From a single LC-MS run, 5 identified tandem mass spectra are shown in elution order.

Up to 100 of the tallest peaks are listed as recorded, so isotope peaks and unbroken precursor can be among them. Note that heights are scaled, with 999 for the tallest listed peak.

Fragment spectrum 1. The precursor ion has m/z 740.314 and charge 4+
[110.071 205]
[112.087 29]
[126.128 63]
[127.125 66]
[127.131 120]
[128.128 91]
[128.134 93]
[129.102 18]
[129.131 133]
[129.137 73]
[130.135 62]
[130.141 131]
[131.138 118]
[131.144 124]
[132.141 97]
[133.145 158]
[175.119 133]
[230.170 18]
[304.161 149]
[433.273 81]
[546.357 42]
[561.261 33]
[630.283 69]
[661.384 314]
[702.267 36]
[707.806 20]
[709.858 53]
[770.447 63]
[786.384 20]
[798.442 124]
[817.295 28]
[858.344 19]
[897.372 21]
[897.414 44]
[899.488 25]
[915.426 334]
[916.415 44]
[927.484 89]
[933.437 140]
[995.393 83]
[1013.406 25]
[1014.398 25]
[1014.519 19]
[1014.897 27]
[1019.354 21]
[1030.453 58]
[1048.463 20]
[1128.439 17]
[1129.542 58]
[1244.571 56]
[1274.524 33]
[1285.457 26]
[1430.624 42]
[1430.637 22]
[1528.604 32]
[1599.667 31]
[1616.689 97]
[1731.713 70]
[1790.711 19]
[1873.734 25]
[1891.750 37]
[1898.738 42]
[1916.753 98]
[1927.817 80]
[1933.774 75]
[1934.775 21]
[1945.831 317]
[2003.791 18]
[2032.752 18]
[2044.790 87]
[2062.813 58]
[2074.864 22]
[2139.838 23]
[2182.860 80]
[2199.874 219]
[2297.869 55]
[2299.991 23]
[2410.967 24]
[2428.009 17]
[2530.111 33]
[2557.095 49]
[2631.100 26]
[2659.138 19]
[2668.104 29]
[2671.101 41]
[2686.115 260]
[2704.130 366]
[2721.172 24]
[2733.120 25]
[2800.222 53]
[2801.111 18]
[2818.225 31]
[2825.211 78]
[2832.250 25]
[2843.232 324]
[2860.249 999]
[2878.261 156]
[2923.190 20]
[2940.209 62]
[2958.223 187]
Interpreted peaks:
mz,ion
175.119,y1
304.161,y2
561.261,y4
1013.406,y7
1128.439,y8
1528.604,y11
2297.869,y18
433.273,b1
546.357,b2
661.384,b3
798.442,b4
927.484,b5
1014.519,b6
1129.542,b7
1244.571,b8
1430.637,b10
1945.831,b14
2074.864,b15
630.283,y5-H3PO4
786.384,y6-H3PO4
915.426,y7-H3PO4
995.393,y7-H2O
1030.453,y8-H3PO4
1274.524,y10-H3PO4
1430.624,y11-H3PO4
1616.689,y13-H3PO4
1731.713,y14-H3PO4
1933.774,y16-H3PO4
2062.813,y17-H3PO4
2199.874,y18-H3PO4
1927.817,b14-H2O
2299.991,b17-H3PO4
2557.095,b19-H3PO4
770.447,a4
899.488,a5
2958.223,prec
110.071,Imm-H
112.087,Imm-R-NH3
126.128,reporter ion
127.125,reporter ion
127.131,reporter ion
128.128,reporter ion
128.134,reporter ion
129.131,reporter ion
129.137,reporter ion
130.135,reporter ion
130.141,reporter ion
131.138,reporter ion
131.144,reporter ion
132.141,reporter ion
133.145,reporter ion
1934.775,y16-H3PO4 isotope
Peptide: [TMTpro]-QLDHESDDADREDDERS[Phospho]QEER
Estimated confidence: near certain, 99%
Monoisotopic mass: 2957.2233 Da

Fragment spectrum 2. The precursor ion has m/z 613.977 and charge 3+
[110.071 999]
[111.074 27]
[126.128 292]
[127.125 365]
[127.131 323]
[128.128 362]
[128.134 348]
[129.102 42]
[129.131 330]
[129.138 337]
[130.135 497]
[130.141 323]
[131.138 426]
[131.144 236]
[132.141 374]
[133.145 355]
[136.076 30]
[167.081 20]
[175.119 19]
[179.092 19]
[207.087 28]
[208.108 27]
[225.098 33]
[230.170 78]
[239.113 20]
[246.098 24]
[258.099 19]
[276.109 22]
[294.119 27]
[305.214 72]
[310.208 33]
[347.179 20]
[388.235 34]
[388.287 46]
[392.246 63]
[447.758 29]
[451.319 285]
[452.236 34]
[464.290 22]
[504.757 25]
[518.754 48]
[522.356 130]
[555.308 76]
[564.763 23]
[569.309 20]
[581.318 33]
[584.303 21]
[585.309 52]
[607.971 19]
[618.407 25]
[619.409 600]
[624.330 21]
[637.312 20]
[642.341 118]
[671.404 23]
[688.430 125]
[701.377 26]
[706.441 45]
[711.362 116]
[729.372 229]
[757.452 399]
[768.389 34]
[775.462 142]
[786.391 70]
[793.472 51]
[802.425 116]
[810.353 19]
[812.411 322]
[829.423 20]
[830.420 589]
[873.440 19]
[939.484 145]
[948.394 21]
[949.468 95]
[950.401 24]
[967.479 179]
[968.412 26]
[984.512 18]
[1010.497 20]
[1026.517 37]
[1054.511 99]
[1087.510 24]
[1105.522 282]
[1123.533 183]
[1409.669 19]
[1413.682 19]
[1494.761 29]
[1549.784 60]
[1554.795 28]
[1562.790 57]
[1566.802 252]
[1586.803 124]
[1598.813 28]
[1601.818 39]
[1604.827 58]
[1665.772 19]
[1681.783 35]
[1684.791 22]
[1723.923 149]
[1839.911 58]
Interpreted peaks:
mz,ion
451.319,y1
522.356,y2
619.409,y3
310.208,y3++
873.440,y5
1010.497,y6
392.246,b1
555.308,b2
642.341,b3
729.372,b4
830.420,b5
967.479,b6
1054.511,b7
688.430,y4-H3PO4
768.389,y4-H2O
775.462,y5-H3PO4
388.235,y5-H3PO4++
624.330,b3-H2O
711.362,b4-H2O
812.411,b5-H2O
949.468,b6-H2O
518.754,b7-H2O++
1123.533,b8-H3PO4
701.377,a4
802.425,a5
939.484,a6
1026.517,a7
581.318,prec-H3PO4+++
607.971,prec-H2O+++
1839.911,prec
207.087,internal-HS-H2O
225.098,internal-HS
239.113,internal-TH
110.071,Imm-H
136.076,Imm-Y
305.214,intact tag
126.128,reporter ion
127.125,reporter ion
127.131,reporter ion
128.128,reporter ion
128.134,reporter ion
129.131,reporter ion
129.138,reporter ion
130.135,reporter ion
130.141,reporter ion
131.138,reporter ion
131.144,reporter ion
132.141,reporter ion
133.145,reporter ion
111.074,Imm-H isotope
Peptide: [TMTpro]-SYSSTHSS[Phospho]PAK[TMTpro]
Estimated confidence: very likely, 85%
Other possibilities: [TMTpro]-SYSSTHS[Phospho]SPAK[TMTpro] (long shot, 15%)
Monoisotopic mass: 1838.9061 Da
Protein match: Inactive tyrosine-protein kinase PEAK1 (Peak1, D4A563)

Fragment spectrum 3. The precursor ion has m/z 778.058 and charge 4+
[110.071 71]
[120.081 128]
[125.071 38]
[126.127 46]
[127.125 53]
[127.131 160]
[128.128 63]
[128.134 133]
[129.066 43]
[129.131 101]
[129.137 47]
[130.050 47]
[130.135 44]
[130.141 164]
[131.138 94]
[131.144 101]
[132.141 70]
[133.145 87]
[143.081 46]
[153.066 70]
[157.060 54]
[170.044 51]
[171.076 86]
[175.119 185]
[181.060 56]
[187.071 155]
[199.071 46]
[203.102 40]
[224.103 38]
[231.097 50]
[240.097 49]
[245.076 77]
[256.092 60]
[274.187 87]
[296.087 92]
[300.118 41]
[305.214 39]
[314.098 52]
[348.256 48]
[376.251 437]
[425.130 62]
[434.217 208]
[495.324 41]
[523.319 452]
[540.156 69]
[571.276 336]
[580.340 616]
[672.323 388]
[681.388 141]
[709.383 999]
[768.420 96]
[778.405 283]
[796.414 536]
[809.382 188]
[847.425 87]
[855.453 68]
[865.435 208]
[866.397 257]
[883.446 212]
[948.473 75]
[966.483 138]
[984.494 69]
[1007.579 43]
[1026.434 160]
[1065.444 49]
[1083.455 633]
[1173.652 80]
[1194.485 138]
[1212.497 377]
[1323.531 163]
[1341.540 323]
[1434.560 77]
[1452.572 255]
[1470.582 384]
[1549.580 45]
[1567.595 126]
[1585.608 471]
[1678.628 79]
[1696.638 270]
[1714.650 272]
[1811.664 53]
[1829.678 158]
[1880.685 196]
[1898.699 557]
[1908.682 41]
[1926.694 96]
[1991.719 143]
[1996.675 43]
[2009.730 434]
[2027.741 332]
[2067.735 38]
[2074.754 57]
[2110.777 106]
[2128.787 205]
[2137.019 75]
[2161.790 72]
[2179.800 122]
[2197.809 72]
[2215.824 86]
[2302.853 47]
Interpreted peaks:
mz,ion
175.119,y1
274.187,y2
434.217,y3
571.276,y4
672.323,y5
809.382,y6
866.397,y7
1026.434,y8
1083.455,y9
1212.497,y10
1341.540,y11
1470.582,y12
1585.608,y13
1714.650,y14
1829.678,y15
1996.675,y16
376.251,b1
523.319,b2
580.340,b3
709.383,b4
796.414,b5
883.446,b6
984.494,b7
1065.444,y9-H2O
1194.485,y10-H2O
1323.531,y11-H2O
1452.572,y12-H2O
1567.595,y13-H2O
1696.638,y14-H2O
1811.664,y15-H2O
1898.699,y16-H3PO4
2027.741,y17-H3PO4
2128.787,y18-H3PO4
2215.824,y19-H3PO4
2302.853,y20-H3PO4
865.435,b6-H2O
966.483,b7-H2O
348.256,a1
495.324,a2
681.388,a4
768.420,a5
855.453,a6
187.071,internal-GE
203.102,internal-TE-CO
231.097,internal-TE
245.076,internal-DE
110.071,Imm-H
120.081,Imm-F
305.214,intact tag
126.127,reporter ion
127.125,reporter ion
127.131,reporter ion
128.128,reporter ion
128.134,reporter ion
129.131,reporter ion
129.137,reporter ion
130.135,reporter ion
130.141,reporter ion
131.138,reporter ion
131.144,reporter ion
132.141,reporter ion
133.145,reporter ion
Peptide: [TMTpro]-AFGESSTES[Phospho]DEDEEEGC[Carbamidomethyl]GHTHC[Carbamidomethyl]VR
Estimated confidence: near certain, 99%
Monoisotopic mass: 3108.2035 Da
Protein match: E3 ubiquitin-protein ligase PPP1R11 (Ppp1r11, Q6MFY6)

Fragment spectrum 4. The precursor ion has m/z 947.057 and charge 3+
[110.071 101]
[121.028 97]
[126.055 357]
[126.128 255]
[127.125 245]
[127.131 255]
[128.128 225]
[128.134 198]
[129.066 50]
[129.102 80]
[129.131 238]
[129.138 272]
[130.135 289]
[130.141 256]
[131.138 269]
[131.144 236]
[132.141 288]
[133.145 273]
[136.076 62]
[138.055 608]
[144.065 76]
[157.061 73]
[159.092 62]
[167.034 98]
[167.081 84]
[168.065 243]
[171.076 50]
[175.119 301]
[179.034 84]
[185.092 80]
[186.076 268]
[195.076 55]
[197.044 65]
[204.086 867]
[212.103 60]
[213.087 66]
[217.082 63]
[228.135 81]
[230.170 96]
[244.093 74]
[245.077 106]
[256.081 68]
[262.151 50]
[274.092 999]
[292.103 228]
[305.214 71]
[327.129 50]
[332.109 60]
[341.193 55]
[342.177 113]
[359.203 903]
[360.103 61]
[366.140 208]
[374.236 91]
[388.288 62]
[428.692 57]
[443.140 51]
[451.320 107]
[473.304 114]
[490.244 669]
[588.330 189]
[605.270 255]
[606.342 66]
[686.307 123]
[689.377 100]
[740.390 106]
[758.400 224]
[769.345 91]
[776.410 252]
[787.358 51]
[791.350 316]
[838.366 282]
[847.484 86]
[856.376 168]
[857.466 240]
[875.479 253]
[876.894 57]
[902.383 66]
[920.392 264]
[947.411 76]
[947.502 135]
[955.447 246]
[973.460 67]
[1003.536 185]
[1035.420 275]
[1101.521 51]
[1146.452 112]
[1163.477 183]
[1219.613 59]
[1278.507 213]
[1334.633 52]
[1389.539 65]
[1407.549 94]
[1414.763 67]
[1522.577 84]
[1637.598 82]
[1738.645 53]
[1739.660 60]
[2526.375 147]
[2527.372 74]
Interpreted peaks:
mz,ion
175.119,y1
262.151,y2
359.203,y3
490.244,y4
605.270,y5
791.350,y6
920.392,y7
1035.420,y8
1163.477,y9
1278.507,y10
1407.549,y11
1522.577,y12
1637.598,y13
1738.645,y14
686.307,b3
787.358,b4
973.460,b6
1101.521,b7
341.193,y3-H2O
342.177,y3-NH3
902.383,y7-H2O
1146.452,y9-NH3
1389.539,y11-H2O
473.304,b2-H3PO4
588.330,b3-H3PO4
689.377,b4-H3PO4
769.345,b4-H2O
776.410,b5-H3PO4
856.376,b5-H2O
875.479,b6-H3PO4
955.447,b6-H2O
1003.536,b7-H3PO4
1219.613,b9-H3PO4
1334.633,b10-H3PO4
167.081,internal-PS-H2O
185.092,internal-PS
217.082,internal-DT
228.135,internal-VQ
244.093,internal-DQ
245.077,internal-DE
332.109,internal-TDD
360.103,internal-DDE
159.092,Imm-W
305.214,intact tag
126.128,reporter ion
127.125,reporter ion
127.131,reporter ion
128.128,reporter ion
128.134,reporter ion
129.131,reporter ion
129.138,reporter ion
130.135,reporter ion
130.141,reporter ion
131.138,reporter ion
131.144,reporter ion
132.141,reporter ion
133.145,reporter ion
1739.660,y14 isotope
Peptide: [TMTpro]-S[Phospho]VDTSVQTDDEDQDEWDMPSR
Estimated confidence: near certain, 99%
Monoisotopic mass: 2838.1500 Da
Protein match: Protein piccolo (Pclo, Q9JKS6)

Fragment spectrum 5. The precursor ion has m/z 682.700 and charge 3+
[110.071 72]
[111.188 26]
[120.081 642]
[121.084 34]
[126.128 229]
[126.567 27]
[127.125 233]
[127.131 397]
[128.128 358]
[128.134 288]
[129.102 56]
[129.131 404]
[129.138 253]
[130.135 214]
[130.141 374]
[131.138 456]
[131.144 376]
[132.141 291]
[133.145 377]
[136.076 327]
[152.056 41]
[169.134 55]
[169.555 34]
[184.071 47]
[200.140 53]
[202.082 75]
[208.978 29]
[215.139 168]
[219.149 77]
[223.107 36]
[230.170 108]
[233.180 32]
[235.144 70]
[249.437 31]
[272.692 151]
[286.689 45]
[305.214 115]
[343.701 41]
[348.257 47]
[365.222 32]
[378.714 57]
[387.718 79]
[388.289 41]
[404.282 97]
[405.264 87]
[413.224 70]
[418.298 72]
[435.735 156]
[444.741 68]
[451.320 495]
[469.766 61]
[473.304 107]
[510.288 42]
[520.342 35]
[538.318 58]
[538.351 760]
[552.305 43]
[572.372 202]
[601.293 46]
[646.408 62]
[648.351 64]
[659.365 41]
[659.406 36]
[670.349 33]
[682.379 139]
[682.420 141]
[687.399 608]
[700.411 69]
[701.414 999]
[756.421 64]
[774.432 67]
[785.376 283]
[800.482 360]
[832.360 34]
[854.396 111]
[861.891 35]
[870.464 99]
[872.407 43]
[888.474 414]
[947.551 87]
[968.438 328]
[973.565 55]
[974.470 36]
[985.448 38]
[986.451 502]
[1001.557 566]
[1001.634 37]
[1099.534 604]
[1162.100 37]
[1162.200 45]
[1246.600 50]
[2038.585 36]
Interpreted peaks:
mz,ion
451.320,y1
538.351,y2
701.414,y3
800.482,y4
947.551,y5
404.282,b1
670.349,b3
785.376,b4
872.407,b5
986.451,b6
1099.534,b7
1246.600,b8
520.342,y2-H2O
473.304,b2-H3PO4
572.372,b3-H3PO4
687.399,b4-H3PO4
774.432,b5-H3PO4
854.396,b5-H2O
888.474,b6-H3PO4
968.438,b6-H2O
1001.557,b7-H3PO4
184.071,internal-SN-H2O
202.082,internal-SN
120.081,Imm-F
136.076,Imm-Y
305.214,intact tag
126.128,reporter ion
127.125,reporter ion
127.131,reporter ion
128.128,reporter ion
128.134,reporter ion
129.131,reporter ion
129.138,reporter ion
130.135,reporter ion
130.141,reporter ion
131.138,reporter ion
131.144,reporter ion
132.141,reporter ion
133.145,reporter ion
121.084,Imm-F isotope
Peptide: [TMTpro]-VS[Phospho]VDSNLFVYSK[TMTpro]
Estimated confidence: near certain, 99%
Monoisotopic mass: 2045.0732 Da
Protein match: Dmx-like 2 (Dmxl2, F1M3W5)

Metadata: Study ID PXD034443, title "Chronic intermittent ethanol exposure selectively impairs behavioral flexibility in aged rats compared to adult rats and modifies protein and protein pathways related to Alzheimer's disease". Biological source: Rattus norvegicus. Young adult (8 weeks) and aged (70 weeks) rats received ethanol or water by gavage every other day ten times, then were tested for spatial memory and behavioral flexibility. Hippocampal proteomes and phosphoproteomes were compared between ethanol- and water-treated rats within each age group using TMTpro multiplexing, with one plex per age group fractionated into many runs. Experimental condition: material: hippocampus; time: young adult (8 weeks old at start); extract: phosphopeptide enrichment; tmt mix: ethanol gavage and water gavage rats; fraction: 3. Digestion protease: trypsin. MS/MS acquired on Q Exactive HF.